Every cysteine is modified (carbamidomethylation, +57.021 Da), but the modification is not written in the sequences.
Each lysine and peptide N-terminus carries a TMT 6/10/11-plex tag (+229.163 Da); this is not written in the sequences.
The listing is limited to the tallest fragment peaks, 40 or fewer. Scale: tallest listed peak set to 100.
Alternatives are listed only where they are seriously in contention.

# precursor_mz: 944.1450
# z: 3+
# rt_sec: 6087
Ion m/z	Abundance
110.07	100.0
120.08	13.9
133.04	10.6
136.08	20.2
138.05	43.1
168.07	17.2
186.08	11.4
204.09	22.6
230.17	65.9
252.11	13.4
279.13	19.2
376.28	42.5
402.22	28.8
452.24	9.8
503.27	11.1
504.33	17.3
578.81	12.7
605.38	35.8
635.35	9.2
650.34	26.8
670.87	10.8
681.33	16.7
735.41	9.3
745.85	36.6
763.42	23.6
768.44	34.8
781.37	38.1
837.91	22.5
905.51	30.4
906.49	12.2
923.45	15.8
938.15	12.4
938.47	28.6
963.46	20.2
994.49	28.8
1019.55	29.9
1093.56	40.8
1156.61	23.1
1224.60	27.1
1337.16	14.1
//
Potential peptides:
  GDTFICAVMHEALHNHYTQK, probability 0.99
Modified residues: only the fixed ones | Calculated monoisotopic mass: 2829.4096 Da | Mass error: +1.2 ppm | Bonds covered: 18 of 19
Fragment assignments: 110.07: imm H; 120.08: imm F; 133.04: imm C(cam); 136.08: imm Y; 230.17: whole tag; 252.11: int HN; 376.28: y1; 402.22: b2; 503.27: b3; 504.33: y2; 578.81: y7^2+; 605.38: y3; 635.35: y8^2+; 650.34: b4; 670.87: y9^2+; 681.33: b10^2+; 745.85: b11^2+; 763.42: b5; 768.44: y4; 781.37: b12^2+; 837.91: b13^2+; 905.51: y5; 923.45: b6; 938.47: precursor-17^3+; 963.46: b15^2+; 994.49: b7; 1019.55: y6; 1093.56: b8; 1156.61: y7; 1224.60: b9

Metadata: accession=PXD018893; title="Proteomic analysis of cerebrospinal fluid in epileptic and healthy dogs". Sample: Canis lupus familiaris. The sample: material: cerebrospinal fluid. Cleavage enzyme: trypsin. The experiment used Q Exactive Plus as its mass spectrometer.